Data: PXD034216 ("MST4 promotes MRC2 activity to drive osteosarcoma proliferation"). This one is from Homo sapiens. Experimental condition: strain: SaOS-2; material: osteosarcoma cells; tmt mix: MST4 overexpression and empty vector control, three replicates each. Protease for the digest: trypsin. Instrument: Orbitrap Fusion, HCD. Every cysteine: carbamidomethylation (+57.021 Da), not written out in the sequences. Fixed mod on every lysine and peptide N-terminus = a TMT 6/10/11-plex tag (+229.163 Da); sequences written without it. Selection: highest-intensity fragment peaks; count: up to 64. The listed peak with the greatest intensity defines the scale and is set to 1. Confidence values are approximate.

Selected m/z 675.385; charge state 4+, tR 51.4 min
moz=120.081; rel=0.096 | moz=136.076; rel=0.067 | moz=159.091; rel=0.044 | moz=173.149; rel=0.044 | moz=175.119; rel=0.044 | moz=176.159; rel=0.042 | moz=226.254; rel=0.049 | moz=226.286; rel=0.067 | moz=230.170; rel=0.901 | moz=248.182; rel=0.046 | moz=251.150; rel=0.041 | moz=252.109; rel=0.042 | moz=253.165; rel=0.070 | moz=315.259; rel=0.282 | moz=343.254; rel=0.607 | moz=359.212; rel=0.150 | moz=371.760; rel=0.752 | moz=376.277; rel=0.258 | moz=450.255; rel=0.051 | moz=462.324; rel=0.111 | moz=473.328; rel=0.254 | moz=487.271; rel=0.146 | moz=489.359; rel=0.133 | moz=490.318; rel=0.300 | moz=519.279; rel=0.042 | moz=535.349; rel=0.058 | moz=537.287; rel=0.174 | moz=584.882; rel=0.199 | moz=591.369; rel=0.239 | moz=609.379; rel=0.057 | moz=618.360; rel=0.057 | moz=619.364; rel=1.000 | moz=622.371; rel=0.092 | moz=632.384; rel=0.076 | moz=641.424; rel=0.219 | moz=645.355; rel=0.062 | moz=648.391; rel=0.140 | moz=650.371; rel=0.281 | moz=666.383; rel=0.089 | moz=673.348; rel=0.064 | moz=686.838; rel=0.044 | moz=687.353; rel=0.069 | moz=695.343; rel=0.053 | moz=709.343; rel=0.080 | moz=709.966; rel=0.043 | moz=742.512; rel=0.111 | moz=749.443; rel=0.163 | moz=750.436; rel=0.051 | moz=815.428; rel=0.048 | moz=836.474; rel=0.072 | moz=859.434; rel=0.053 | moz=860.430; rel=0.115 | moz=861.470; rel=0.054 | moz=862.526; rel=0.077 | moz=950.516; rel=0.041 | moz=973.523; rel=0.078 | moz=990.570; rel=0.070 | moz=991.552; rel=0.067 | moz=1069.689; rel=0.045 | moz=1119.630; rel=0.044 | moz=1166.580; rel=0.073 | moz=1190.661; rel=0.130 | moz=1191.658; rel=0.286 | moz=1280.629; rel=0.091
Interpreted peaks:
- 376.277: y1 +K
- 473.328: y2 +P
- 742.512: y4 +LR
- 371.760: y4++
- 1069.689: y7 +LVD
- 535.349: y7++
- 584.882: y8++ +V
- 641.424: y9++ +L
- 709.966: y10++ +H
- 750.436: y19+++
- 450.255: b2 +GY
- 537.287: b3 +S
- 650.371: b4 +L
- 749.443: b5 +V
- 836.474: b6 +S
- 950.516: b8 +GG
- 1166.580: b10 +TD
- 1280.629: b11 +N
- 709.343: b12++ +H
- 815.428: b14++ +LV
- 519.279: b3-H2O
- 622.371: a4
- 136.076: imm(Y)
- 230.170: tag ion
Top hit: GYSLVSGGTDNHLVLVDLRPK
Confidence: high, 99%
Bonds covered: 14 of 20 | Precursor neutral mass: 2697.511 Da | Residues the ladder does not order: G1-Y2, T9-D10, L15-D17, L18-R19